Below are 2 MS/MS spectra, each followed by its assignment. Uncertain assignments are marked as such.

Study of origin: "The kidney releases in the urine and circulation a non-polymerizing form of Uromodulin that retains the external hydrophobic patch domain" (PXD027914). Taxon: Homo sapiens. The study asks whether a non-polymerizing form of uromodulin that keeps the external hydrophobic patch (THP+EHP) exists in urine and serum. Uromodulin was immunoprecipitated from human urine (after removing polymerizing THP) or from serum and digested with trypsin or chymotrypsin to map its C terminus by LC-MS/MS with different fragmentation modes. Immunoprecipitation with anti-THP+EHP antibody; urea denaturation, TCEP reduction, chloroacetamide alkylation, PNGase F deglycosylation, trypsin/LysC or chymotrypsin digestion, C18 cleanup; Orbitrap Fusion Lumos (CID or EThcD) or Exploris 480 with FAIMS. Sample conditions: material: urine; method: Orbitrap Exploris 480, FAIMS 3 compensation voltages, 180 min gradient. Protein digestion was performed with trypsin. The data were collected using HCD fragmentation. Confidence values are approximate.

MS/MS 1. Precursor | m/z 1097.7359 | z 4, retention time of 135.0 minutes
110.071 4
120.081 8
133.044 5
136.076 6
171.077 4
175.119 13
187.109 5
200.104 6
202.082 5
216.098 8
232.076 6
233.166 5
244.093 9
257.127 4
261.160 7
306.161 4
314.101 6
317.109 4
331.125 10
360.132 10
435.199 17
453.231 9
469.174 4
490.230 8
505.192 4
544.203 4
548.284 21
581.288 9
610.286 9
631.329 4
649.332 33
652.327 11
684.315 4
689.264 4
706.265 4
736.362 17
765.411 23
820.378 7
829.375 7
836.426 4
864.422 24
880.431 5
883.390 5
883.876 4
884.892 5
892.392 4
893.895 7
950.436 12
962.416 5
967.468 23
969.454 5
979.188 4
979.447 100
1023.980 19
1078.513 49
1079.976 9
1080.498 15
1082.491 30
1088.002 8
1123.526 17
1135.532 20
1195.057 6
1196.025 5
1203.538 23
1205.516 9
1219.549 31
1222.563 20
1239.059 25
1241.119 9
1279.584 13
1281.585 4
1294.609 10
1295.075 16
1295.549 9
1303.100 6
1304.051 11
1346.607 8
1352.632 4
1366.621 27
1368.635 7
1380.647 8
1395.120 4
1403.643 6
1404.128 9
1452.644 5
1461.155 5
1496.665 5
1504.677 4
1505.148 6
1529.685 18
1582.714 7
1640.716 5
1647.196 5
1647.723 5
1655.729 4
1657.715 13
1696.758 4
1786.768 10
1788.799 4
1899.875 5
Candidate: RYN[Deamidated]LTSQDVGSGTSN[Deamidated]NSQAC[Carbamidomethyl]AQFLEQYFHDSDLAQFMR, leaning, 65% / RYN[Deamidated]LTSQDVGSGTSNN[Deamidated]SQAC[Carbamidomethyl]AQFLEQYFHDSDLAQFMR, doubtful, 35%
Localization is not certain.
Explained peaks (best match):
H immonium	110.071
F immonium	120.081
C(cam) immonium	133.044
Y immonium	136.076
y1	175.119
internal-QA	200.104
internal-NS	202.082
internal-SQ	216.098
internal-AC[Carbamidomethyl]	232.076
internal-FL-CO	233.166
internal-QD	244.093
internal-FL	261.160
y2	306.161
internal-SN[Deamidated]N	317.109
internal-SQD	331.125
internal-QAC[Carbamidomethyl]	360.132
b3	435.199
y3	453.231
b8 2+	490.230
b4	548.284
y4	581.288
y10 2+	610.286
b5-H2O	631.329
b5	649.332
y5	652.327
b6	736.362
y6	765.411
y13-H2O 2+	820.378
y13 2+	829.375
a7	836.426
b7	864.422
y7	880.431
b17-H2O 2+	883.390
b17-NH3 2+	883.876
y14-H2O 2+	884.892
b17 2+	892.392
y14 2+	893.895
y15 2+	950.436
b8-NH3	962.416
y8	967.468
b8	979.447
y16 2+	1023.980
b9	1078.513
y9	1082.491
y17 2+	1088.002
y18 2+	1123.526
b10	1135.532
y19 2+	1203.538
y10	1219.549
b11	1222.563
y20 2+	1239.059
b12	1279.584
y21 2+	1303.100
y22 2+	1346.607
y11	1366.621
b13	1380.647
y23-NH3 2+	1395.120
y23 2+	1403.643
y24-NH3 2+	1452.644
y24 2+	1461.155
y25 2+	1504.677
y12	1529.685
b15	1582.714
y13-NH3	1640.716
y29-NH3 2+	1647.196
y29 2+	1655.729
y13	1657.715
b16	1696.758
y14	1786.768
y15	1899.875

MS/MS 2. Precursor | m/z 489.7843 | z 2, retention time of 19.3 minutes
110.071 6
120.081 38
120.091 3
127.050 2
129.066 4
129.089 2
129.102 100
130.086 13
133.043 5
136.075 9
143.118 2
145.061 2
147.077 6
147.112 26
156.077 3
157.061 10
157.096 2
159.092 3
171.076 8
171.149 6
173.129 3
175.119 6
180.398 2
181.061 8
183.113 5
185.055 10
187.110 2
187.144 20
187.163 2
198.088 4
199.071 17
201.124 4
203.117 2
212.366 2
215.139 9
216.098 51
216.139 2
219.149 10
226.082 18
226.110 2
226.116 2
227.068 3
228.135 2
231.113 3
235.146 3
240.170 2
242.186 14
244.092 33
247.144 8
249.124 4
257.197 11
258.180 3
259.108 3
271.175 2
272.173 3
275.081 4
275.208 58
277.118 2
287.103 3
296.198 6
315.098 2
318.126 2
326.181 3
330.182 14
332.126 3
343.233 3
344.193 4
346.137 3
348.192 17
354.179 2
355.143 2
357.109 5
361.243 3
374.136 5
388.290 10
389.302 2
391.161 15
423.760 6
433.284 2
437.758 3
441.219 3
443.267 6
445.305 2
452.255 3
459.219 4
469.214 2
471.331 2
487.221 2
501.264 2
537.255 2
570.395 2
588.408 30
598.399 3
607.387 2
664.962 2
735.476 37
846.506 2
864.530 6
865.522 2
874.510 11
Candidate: NEFVTLKK, tentative, 50% / NEFVTIKK, tentative, 50%
The I/L forms fit the peaks equally well.
Explained peaks (best match):
F immonium	120.081
y1-H2O	129.102
y1-NH3	130.086
y1	147.112
internal-VT-CO	173.129
internal-VT-H2O	183.113
internal-TL-CO	187.144
internal-VT	201.124
internal-TL	215.139
a2	216.098
internal-FV-CO	219.149
b2-H2O	226.082
b2-NH3	227.068
internal-LK	242.186
b2	244.092
internal-FV	247.144
internal-EF-CO	249.124
y2-H2O	257.197
y2-NH3	258.180
internal-EF-H2O	259.108
y2	275.208
internal-EF	277.118
internal-FVT-H2O	330.182
internal-TLK	343.233
internal-FVT	348.192
b3-NH3	374.136
y3	388.290
b3	391.161
y7-H2O 2+	423.760
y4-H2O	471.331
y5-H2O	570.395
y5	588.408
y6	735.476
y7-H2O	846.506